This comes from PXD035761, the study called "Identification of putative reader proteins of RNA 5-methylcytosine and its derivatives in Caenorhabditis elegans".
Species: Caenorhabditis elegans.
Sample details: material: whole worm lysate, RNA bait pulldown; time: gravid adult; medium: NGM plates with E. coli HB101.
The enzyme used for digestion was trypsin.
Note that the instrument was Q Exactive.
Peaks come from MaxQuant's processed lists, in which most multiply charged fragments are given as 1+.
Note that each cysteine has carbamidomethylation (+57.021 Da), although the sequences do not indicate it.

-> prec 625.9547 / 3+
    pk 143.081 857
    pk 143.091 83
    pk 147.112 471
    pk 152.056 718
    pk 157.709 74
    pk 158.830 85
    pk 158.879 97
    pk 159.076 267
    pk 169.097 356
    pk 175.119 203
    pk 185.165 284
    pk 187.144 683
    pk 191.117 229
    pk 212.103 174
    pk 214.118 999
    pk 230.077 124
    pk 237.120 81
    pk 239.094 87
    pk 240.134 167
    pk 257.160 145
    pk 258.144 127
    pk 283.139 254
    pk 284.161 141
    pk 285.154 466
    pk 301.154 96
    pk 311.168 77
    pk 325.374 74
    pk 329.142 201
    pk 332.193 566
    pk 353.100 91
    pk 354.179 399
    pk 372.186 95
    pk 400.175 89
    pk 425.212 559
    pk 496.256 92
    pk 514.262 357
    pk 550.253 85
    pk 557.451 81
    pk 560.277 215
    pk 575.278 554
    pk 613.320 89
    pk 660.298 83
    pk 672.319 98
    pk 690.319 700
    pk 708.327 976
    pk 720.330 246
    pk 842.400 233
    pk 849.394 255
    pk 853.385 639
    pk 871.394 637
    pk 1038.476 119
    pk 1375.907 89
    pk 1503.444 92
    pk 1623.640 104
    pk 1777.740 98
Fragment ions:
- 143.081: b2
- 147.112: y1
- 159.076: int AS
- 214.118: b3
- 230.077: int ND
- 257.160: y2-H2O
- 258.144: y2-NH3
- 285.154: b4
- 329.142: int VND
- 332.193: y3
- 372.186: int SAVN
- 425.212: b6-H2O
- 496.256: b7-H2O
- 514.262: b7
- 690.319: y6-H2O
- 708.327: y6
- 842.400: b10
- 853.385: y7-H2O
- 871.394: y7
Call: AAAAASAVNDYYGTW[Dioxidation]GQK (0.85)
Chemical formula: C82H118N22O29
Cleavages seen: 9 of 17
Protein match: C3H1-type domain-containing protein (CELE_Y53G8AR.9, Q9N3F7)
Protein positions: 294-311
Protein's organism: Caenorhabditis elegans
Observed mass: 1874.842 Da
Order not shown by the fragments: A5-A7, V8-D10, G13-W15, G16-Q17